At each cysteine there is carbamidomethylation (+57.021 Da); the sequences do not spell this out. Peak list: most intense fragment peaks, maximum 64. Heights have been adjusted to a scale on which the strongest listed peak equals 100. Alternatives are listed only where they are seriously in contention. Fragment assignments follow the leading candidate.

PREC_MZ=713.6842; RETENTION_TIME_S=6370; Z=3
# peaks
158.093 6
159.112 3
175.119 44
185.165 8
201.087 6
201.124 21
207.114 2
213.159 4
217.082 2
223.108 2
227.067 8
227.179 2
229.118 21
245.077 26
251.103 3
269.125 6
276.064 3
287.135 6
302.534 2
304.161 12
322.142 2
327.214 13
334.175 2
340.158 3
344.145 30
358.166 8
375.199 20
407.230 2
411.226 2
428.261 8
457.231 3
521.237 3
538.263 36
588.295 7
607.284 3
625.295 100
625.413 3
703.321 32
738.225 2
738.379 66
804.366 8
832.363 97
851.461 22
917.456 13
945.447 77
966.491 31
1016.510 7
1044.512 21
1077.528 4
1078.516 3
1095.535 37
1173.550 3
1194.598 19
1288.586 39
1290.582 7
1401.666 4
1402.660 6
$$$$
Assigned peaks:
mz,ion
158.093,y(1)-17
175.119,y(1)
185.165,internal IV-28
201.087,internal AE
201.124,internal VT
213.159,internal IV
217.082,internal DE-28
223.108,internal SY-28
227.067,internal DE-18
229.118,internal VE
245.077,internal DE
251.103,internal SY
276.064,internal CD
287.135,y(2)-17
304.161,y(2)
322.142,internal SYA
327.214,b(3)
344.145,internal VED
375.199,y(3)
428.261,b(4)
457.231,internal DEIV
521.237,y(4)-17
538.263,y(4)
588.295,b(5)
607.284,y(5)-18
625.295,y(5)
703.321,b(6)
738.379,y(6)
804.366,a(7)
832.363,b(7)
851.461,y(7)
917.456,a(8)
945.447,b(8)
966.491,y(8)
1044.512,b(9)
1077.528,y(9)-18
1078.516,y(9)-17
1095.535,y(9)
1173.550,b(10)
1194.598,y(10)
1288.586,b(11)
1401.666,b(12)
Best match: RAVTCDEIVEDLLSYAER
Assignment confidence: 0.99
Modifications: only the fixed ones
Error: -0.3 ppm
Matched intensity: 94%
Backbone bonds with an ion: 15 of 17
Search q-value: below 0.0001
Neutral mass: 2138.031 Da
Residues whose order the peaks leave open: R1-V3

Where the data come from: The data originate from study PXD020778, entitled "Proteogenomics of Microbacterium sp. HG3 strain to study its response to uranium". Sample species: Microbacterium sp. Recorded for this sample: strain: HG3. Protease used: trypsin. Instrument: Q Exactive HF.